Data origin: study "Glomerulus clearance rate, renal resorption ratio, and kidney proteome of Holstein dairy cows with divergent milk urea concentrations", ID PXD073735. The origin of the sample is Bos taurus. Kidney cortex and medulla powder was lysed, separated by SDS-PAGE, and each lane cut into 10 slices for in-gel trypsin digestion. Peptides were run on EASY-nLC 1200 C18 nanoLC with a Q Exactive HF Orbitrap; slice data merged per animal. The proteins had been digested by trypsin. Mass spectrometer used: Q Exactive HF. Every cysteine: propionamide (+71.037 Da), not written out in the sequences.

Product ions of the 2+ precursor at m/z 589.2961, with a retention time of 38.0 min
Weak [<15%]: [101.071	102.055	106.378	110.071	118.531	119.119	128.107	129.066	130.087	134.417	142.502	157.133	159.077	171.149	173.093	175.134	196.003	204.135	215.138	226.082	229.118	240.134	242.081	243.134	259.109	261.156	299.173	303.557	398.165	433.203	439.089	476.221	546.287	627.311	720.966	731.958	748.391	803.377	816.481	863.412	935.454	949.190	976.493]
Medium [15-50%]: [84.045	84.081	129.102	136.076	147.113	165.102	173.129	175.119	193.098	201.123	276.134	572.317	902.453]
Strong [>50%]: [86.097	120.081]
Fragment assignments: y1 +K at 147.113 | y2 +N at 261.156 | y4 +GD at 433.203 | y5 +I at 546.287 | y8 +VEQ at 902.453 | b2 +FQ at 276.134 | y1-H2O at 129.102 | y1-NH3 at 130.087 | b2-NH3 at 259.109 | int. QIG at 299.173 | Imm-E-H2O at 84.045 | Imm-K-NH3 at 84.081 | Imm-L/I at 86.097 | Imm-Q at 101.071 | Imm-E at 102.055 | Imm-F at 120.081
What it could be: {"FQVEQIGDNK": 0.99}
Error: +0.1 ppm; Precursor neutral mass: 1176.578 Da; Stretches of unproven order: F1-Q2, V3-Q5, G7-D8